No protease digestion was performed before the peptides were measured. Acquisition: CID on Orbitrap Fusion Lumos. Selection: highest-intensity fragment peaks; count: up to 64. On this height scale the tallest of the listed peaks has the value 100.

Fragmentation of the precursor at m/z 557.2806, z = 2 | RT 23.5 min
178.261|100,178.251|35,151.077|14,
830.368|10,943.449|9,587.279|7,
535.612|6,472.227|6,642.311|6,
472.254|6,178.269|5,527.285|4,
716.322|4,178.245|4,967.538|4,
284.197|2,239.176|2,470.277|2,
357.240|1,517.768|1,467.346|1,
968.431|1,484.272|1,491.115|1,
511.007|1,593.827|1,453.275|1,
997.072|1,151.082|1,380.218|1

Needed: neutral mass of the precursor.
The expression (m/z − 1.00728) × 2 evaluates to 1112.547 Da.

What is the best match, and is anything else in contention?
AVINEDPNNK, 0.99

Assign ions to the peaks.
| m/z | ion |
|---|---|
| 472.254 | y4 |
| 587.279 | y5 |
| 716.322 | y6 |
| 830.368 | y7 |
| 943.449 | y8 |
| 472.227 | y8 2+ |
| 284.197 | b3 |
| 527.285 | b5 |
| 642.311 | b6 |

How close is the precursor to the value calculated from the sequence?
A theoretical m/z of 557.2804 puts the error at +0.4 ppm.

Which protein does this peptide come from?
Kinesin-like protein KIF1A (KIF1A, Q12756), residues 358 to 367.

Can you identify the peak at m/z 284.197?
m/z 284.197 represents b3, namely the first 3 residues (AVI), charge 1+.